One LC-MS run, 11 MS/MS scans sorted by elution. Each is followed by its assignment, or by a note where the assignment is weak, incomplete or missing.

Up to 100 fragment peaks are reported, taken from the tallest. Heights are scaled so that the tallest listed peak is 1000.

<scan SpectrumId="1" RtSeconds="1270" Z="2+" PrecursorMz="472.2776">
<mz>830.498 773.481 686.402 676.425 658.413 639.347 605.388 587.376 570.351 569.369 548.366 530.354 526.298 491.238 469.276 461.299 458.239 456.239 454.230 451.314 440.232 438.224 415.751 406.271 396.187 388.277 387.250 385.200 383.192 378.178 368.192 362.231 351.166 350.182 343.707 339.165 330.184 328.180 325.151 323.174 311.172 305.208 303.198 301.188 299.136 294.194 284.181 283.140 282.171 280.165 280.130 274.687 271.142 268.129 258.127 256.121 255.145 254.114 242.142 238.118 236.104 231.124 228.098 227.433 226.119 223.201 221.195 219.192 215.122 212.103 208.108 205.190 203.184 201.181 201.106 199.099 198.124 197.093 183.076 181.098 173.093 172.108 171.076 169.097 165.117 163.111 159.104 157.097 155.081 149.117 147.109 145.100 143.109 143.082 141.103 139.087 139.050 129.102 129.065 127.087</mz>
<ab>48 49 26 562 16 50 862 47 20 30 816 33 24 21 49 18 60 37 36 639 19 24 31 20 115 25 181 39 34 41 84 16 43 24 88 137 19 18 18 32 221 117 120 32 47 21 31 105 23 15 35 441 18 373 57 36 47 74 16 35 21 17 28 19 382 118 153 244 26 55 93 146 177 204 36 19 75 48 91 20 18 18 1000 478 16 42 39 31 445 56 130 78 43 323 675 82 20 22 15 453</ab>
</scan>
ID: no reliable match

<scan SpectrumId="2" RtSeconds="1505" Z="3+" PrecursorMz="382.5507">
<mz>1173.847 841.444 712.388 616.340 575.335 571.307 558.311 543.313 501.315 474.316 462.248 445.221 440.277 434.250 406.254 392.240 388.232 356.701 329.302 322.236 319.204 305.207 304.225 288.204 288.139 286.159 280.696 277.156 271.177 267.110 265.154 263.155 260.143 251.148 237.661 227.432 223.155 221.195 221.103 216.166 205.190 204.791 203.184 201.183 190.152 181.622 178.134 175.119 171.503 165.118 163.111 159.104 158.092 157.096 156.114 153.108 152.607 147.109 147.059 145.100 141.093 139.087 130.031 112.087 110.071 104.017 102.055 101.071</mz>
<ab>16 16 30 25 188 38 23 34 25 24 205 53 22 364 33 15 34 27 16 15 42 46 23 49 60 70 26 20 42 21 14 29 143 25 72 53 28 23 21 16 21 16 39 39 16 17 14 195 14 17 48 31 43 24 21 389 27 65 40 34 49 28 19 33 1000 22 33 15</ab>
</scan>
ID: (itraq8)-EHIGVMR (confidence 0.35) or none of these (confidence 0.65)
Identified fragments: 102.055 = immonium E, 110.071 = immonium H, 112.087 = immonium R-NH3, 157.096 = internal GV, 158.092 = y1-NH3, 175.119 = y1, 223.155 = internal HI-CO, 251.148 = internal HI, 277.156 = b2-H2O++, 286.159 = b2++, 288.139 = internal GVM, 356.701 = y6++, 406.254 = a1, 434.250 = b1, 445.221 = y4-NH3, 462.248 = y4, 543.313 = a2, 558.311 = y5-NH3, 571.307 = b2, 575.335 = y5, 712.388 = y6

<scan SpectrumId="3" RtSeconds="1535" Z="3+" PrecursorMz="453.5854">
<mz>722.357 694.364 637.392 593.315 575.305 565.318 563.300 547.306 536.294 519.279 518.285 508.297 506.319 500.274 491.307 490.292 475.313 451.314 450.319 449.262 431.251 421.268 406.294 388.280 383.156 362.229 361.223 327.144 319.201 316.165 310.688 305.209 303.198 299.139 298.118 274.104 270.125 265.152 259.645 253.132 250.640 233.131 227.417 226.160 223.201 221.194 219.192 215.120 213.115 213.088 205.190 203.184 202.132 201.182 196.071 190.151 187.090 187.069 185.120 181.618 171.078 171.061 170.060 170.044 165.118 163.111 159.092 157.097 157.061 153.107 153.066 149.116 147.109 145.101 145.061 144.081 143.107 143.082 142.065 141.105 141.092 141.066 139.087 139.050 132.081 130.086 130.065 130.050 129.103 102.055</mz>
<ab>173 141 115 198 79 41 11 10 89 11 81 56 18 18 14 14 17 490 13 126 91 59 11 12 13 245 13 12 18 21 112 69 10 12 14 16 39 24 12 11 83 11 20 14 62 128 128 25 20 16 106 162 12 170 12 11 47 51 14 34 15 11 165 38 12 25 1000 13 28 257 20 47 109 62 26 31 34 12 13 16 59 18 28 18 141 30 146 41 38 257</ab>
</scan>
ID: (itraq8)-GSSGEWK(itraq8) (confidence 0.80) or none of these (confidence 0.20)
Identified fragments: 102.055 = immonium E, 145.061 = internal SG, 159.092 = immonium W, 187.069 = internal GE, 226.160 = y1++, 305.209 = intact tag, 310.688 = y2-NH3++, 319.201 = y2++, 362.229 = b1, 421.268 = a2, 431.251 = b2-H2O, 449.262 = b2, 451.314 = y1, 508.297 = a3, 518.285 = b3-H2O, 536.294 = b3, 565.318 = a4, 575.305 = b4-H2O, 593.315 = b4, 637.392 = y2, 694.364 = a5, 722.357 = b5

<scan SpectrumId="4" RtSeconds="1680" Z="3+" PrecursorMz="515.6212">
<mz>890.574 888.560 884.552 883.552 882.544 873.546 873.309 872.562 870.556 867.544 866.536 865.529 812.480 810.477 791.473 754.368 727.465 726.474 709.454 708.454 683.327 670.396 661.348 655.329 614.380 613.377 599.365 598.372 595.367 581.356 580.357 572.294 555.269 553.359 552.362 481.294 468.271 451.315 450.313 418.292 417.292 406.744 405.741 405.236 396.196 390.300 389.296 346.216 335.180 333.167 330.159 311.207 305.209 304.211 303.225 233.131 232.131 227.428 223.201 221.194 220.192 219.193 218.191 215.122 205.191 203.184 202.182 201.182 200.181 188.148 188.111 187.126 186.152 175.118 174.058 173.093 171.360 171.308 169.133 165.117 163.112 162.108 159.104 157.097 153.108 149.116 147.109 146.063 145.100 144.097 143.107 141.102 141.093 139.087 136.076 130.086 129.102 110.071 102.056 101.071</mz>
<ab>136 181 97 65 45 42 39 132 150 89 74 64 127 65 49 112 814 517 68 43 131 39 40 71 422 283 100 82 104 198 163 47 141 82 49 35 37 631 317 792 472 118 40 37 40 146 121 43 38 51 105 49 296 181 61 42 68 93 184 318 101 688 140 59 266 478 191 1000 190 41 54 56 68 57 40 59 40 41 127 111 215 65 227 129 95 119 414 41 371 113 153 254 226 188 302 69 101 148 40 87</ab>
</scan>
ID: (ac)-MRPQQAPVSGK(itraq8) (confidence 0.45) or none of these (confidence 0.55)
Identified fragments: 101.071 = immonium Q, 146.063 = a1, 174.058 = b1, 330.159 = b2, 333.167 = b5-H2O++, 451.315 = y1, 555.269 = b4, 595.367 = y3, 655.329 = a5, 683.327 = b5, 754.368 = b6

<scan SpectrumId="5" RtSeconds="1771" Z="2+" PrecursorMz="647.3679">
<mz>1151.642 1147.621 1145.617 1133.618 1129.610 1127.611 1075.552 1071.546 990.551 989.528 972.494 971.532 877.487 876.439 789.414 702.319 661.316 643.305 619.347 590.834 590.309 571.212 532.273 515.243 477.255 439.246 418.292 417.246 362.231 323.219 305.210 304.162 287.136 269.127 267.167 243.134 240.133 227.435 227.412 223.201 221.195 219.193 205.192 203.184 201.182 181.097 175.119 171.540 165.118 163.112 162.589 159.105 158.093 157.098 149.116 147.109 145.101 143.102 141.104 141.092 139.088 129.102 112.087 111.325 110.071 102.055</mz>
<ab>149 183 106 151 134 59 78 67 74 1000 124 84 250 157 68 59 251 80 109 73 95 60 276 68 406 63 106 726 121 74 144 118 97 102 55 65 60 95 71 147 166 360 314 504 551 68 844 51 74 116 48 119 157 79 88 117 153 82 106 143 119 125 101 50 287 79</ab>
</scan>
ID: unassigned

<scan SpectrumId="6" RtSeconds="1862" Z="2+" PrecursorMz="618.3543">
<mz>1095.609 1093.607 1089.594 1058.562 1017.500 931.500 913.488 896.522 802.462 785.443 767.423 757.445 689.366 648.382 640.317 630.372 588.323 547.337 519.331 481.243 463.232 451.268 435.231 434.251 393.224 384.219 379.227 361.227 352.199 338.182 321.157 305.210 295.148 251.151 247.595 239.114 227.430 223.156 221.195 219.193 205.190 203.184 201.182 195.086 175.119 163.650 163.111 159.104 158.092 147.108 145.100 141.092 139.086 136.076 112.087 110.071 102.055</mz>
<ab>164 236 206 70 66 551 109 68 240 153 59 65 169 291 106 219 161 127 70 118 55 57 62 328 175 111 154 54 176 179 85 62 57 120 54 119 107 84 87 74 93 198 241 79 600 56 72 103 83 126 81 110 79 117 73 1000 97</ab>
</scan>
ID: (itraq8)-ELTHIYR (confidence 0.85) or none of these (confidence 0.15)
Elemental formula: C49[13C]7H90N15[15N]O15
Order not shown by the fragments: none
Identified fragments: 102.055 = immonium E, 110.071 = immonium H, 112.087 = immonium R-NH3, 136.076 = immonium Y, 158.092 = y1-NH3, 175.119 = y1, 223.156 = internal HI-CO, 239.114 = internal TH, 251.151 = internal HI, 305.210 = intact tag, 321.157 = y2-NH3, 338.182 = y2, 352.199 = internal LTH, 384.219 = b4-H2O++, 393.224 = b4++, 434.251 = b1, 451.268 = y3, 547.337 = b2, 588.323 = y4, 630.372 = b3-H2O, 648.382 = b3, 689.366 = y5, 757.445 = a4, 767.423 = b4-H2O, 785.443 = b4, 802.462 = y6

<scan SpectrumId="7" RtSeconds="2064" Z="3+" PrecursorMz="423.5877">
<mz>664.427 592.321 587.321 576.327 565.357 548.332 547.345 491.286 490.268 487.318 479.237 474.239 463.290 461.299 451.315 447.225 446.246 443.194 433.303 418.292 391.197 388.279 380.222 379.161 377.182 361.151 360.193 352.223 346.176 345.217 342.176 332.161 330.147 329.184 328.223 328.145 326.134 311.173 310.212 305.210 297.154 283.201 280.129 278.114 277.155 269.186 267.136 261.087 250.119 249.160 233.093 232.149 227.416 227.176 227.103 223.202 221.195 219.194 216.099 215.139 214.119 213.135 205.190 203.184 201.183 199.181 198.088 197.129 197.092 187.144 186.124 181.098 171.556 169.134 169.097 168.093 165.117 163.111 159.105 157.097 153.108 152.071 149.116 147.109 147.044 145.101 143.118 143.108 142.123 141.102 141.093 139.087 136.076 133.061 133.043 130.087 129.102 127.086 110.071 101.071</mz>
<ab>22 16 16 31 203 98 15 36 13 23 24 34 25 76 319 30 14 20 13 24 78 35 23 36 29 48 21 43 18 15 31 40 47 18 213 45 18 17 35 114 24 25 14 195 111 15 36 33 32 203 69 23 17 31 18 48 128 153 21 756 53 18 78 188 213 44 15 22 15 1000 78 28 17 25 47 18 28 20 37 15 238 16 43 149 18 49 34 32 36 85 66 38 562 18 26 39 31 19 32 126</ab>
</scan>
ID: no confident match

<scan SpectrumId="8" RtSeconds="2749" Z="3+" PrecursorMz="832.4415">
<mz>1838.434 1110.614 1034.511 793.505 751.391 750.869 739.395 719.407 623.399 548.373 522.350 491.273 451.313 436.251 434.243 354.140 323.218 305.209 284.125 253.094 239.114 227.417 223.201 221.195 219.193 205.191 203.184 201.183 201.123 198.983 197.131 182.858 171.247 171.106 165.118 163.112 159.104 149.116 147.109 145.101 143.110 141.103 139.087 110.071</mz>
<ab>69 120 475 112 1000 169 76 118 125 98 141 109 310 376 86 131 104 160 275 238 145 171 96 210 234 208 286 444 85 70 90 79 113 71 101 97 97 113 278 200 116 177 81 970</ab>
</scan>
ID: (itraq8)-MSLDPADLTHDTTGLTAK(itraq8) (confidence 0.98)
Elemental formula: C93[13C]14H179N27[15N]2O36S
Order not shown by the fragments: S2-D4, P5-D7, L8-H10, G14-L15
Identified fragments: 110.071 = immonium H, 201.123 = internal SL, 239.114 = internal TH, 305.209 = intact tag, 354.140 = internal THD, 436.251 = b1, 451.313 = y1, 522.350 = y2, 623.399 = y3, 750.869 = b11++, 751.391 = b4, 793.505 = y5, 1034.511 = b7, 1110.614 = y8

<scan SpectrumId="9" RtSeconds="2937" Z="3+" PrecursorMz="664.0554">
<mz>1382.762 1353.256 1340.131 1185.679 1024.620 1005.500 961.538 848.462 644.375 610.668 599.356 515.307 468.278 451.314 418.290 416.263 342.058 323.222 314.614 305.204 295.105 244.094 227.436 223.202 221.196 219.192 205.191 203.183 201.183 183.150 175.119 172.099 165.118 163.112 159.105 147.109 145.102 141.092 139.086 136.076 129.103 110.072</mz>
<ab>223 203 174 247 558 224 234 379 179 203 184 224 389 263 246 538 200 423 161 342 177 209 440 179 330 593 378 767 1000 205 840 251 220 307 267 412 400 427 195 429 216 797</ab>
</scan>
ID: (itraq8)-YK(itraq8)ELGFLDQLR (confidence 0.85) or none of these (confidence 0.15)
Elemental formula: C78[13C]14H148N22[15N]2O24
Order not shown by the fragments: K2-E3, G5-F6, L7-D8, Q9-L10
Identified fragments: 136.076 = immonium Y, 175.119 = y1, 416.263 = y3, 468.278 = b1, 515.307 = b3++, 644.375 = y5, 848.462 = y7, 961.538 = y8

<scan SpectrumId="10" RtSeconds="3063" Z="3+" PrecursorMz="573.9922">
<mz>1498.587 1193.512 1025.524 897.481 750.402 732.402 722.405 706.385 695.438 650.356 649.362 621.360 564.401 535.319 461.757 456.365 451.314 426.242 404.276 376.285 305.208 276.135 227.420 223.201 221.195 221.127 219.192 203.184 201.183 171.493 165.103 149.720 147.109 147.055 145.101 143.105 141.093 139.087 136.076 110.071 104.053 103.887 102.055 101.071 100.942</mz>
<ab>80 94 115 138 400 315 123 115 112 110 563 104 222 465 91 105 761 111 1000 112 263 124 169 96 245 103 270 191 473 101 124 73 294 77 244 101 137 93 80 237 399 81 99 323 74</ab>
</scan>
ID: (itraq8)-VMNTFQMLK(itraq8) (confidence 0.99)
Elemental formula: C63[13C]14H130N18[15N]2O19S2
Order not shown by the fragments: none
Identified fragments: 101.071 = immonium Q, 104.053 = immonium M, 276.135 = internal FQ, 376.285 = a1, 404.276 = b1, 451.314 = y1, 535.319 = b2, 564.401 = y2, 621.360 = a3, 649.362 = b3, 695.438 = y3, 732.402 = b4-H2O, 750.402 = b4, 897.481 = b5, 1025.524 = b6

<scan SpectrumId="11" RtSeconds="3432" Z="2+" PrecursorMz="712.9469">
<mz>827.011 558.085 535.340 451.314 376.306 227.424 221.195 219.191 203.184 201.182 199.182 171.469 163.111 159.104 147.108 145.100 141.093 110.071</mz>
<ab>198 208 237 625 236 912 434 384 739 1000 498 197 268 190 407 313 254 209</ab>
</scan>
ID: unassigned

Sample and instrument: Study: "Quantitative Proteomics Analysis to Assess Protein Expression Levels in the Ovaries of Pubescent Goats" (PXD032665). The biological source of the sample is Capra hircus. Experimental condition: strain: Anhui white goat; material: ovary; itraq mix: prepubertal and pubertal ovaries. Protease used: trypsin. Instrument: Q Exactive HF.